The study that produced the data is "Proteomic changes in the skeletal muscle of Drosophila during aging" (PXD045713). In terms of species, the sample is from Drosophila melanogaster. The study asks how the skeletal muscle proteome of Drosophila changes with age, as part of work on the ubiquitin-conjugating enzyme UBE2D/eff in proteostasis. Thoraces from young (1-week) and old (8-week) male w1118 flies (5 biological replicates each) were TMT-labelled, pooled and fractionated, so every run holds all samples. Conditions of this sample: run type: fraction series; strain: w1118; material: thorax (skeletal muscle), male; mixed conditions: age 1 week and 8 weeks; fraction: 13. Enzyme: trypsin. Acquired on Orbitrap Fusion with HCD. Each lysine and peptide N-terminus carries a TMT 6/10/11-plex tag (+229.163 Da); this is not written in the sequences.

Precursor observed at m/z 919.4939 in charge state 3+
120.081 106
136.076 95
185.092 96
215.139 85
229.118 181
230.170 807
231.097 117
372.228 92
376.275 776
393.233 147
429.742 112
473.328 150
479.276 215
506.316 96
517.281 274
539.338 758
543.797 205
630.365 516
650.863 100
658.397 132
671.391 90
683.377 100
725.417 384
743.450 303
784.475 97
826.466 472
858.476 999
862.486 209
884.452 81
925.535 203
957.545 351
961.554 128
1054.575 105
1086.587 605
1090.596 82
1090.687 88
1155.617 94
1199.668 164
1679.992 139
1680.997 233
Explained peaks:
  858.476 b6+
  230.170 whole tag
  376.275 y1+
  539.338 y2+
  1086.587 b8+
  630.365 b4+
  826.466 y4+
  725.417 y3+
  957.545 b7+
  743.450 b5+
  517.281 b3+
  925.535 y5+
  229.118 internal LD
  1199.668 b9+
  231.097 internal TE
  1054.575 y6+
  136.076 immonium Y
  1155.617 y7+
  215.139 internal LT
Peptide candidates:
1) DTAILDVELTTEATEVTWYK (0.99)
Modified residues: only the fixed ones
Formula: C119[13C]8H200N24[15N]2O41
Calculated monoisotopic mass: 2755.4573 Da
Error: +0.9 ppm
Matched intensity: 73%
Cleavages seen: 14 of 19
Measured neutral mass: 2755.460 Da
Stretches of unproven order: D1-A3, T10-A13